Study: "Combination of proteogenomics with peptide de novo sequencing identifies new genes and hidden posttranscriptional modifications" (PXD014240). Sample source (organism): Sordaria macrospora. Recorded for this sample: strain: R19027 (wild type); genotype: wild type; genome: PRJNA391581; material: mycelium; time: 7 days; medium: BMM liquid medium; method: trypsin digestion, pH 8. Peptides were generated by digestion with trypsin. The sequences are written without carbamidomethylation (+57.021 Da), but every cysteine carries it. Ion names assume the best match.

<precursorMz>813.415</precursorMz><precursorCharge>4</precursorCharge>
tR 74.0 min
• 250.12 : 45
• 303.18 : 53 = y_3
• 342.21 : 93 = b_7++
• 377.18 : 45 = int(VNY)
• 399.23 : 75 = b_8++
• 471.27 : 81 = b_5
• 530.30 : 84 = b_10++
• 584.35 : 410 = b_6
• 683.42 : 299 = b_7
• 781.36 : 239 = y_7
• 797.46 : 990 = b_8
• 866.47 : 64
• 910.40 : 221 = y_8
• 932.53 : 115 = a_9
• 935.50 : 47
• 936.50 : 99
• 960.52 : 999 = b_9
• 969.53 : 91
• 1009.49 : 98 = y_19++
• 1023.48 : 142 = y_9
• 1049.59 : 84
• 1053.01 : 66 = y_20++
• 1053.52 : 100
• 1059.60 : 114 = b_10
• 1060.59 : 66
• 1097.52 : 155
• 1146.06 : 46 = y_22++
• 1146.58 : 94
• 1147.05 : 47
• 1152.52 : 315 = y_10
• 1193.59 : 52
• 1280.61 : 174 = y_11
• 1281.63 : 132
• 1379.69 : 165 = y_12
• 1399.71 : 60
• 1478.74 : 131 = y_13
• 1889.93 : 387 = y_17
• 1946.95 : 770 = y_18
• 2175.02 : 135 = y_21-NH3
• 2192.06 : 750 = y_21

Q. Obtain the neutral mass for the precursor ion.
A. The calculation (m/z − 1.00728) × 4 returns 3249.631 Da.

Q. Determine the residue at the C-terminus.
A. It is arginine (R).

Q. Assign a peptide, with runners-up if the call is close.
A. RGASVIVNYVSSAGPANEVVKEIESYNNGAR
How sure: 0.99
Competing matches: none found

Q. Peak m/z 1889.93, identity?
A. m/z 1889.93: y_17, the last 17 residues (PANEVVKEIESYNNGAR), charge 1+.

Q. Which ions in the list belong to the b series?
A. b5, b6, b7, b8, b9 and b10.

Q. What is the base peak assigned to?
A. m/z 960.52 represents b_9, namely the first 9 residues (RGASVIVNY), charge 1+.

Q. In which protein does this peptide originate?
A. Putative tetrahydroxynaphthalene reductase (teh, A7DWM4), residues 35 to 65.